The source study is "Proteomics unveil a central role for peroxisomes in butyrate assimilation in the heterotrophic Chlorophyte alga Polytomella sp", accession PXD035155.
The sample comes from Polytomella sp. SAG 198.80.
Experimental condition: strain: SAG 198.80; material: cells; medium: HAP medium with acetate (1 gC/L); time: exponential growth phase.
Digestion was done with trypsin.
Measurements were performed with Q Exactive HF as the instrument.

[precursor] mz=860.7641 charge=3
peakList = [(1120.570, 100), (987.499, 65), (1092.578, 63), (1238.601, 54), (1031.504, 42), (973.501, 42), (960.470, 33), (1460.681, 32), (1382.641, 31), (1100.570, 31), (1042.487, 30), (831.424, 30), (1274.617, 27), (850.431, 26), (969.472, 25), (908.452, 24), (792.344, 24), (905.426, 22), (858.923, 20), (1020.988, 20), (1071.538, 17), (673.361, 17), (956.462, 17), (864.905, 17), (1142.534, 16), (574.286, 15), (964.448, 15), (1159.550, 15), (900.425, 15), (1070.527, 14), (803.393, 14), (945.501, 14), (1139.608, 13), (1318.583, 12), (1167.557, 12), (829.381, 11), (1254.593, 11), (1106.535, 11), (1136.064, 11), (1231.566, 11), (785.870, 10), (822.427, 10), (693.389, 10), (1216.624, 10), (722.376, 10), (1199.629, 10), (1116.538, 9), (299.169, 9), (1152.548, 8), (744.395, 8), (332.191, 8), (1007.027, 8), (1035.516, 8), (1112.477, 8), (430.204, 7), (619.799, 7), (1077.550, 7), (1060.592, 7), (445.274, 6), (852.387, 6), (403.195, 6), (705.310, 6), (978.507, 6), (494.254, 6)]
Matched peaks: 1238.60 y11; 1382.64 y13; 1042.49 y9; 792.34 y7; 905.43 y8; 1020.99 y20(2+); 864.91 y17(2+); 964.45 y19(2+); 900.43 y18(2+); 1070.53 y21(2+); 829.38 y16(2+); 785.87 y15(2+); 299.17 b3; 619.80 y11(2+); 705.31 y6
Candidates:
- NALAAVLQAASSTGSPVHLSEADQSR (prob. 99%)
Modifications: none | Chemical formula: C107H178N34O40 | Calculated monoisotopic mass: 2579.2940 Da | Matched intensity: 24% | Backbone bonds with an ion: 14 of 25 | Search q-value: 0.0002 | Order not shown by the fragments: N1-L3, S12-T13, G14-S15, P16-V17, E21-R26